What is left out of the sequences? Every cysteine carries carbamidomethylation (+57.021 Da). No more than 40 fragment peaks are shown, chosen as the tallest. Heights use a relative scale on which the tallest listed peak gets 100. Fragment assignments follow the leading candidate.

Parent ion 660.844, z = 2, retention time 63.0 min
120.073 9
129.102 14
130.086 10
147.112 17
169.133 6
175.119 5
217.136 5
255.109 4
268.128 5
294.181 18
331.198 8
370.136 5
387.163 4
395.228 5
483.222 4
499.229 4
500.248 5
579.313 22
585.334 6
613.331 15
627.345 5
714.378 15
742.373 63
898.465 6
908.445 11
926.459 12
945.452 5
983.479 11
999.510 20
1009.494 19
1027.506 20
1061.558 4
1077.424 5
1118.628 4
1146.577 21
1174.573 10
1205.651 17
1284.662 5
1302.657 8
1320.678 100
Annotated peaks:
mz,ion
129.102,y_1-H2O+
130.086,y_1-NH3+
147.112,y_1+
255.109,b_2-NH3+
294.181,y_2+
370.136,b_3-NH3+
387.163,b_3+
395.228,y_3+
483.222,b_4-NH3+
500.248,b_4+
579.313,y_5+
585.334,a_5+
613.331,b_5+
714.378,a_6+
742.373,b_6+
898.465,a_8+
908.445,b_8-H2O+
926.459,b_8+
999.510,a_9+
1009.494,b_9-H2O+
1027.506,b_9+
1146.577,a_10+
1174.573,b_10+
1205.651,y_10+
1320.678,parent+
Sequence: DRDLLEPSTFK
Conf.: 99%
Modifications: none | Elemental formula: C58H93N15O20 | Calculated monoisotopic mass: 1319.6721 Da | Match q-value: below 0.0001 | Residues whose order the peaks leave open: R2-D3, P7-S8

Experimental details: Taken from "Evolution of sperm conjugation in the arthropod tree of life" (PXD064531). The sample: organism: Cuerna striata; material: spermatostyles (pooled from several males); extract: SDS-PAGE gel slice, in-gel tryptic digest; fraction: gel slice 2. Peptides were generated by digestion with trypsin. Run on Orbitrap Fusion Lumos.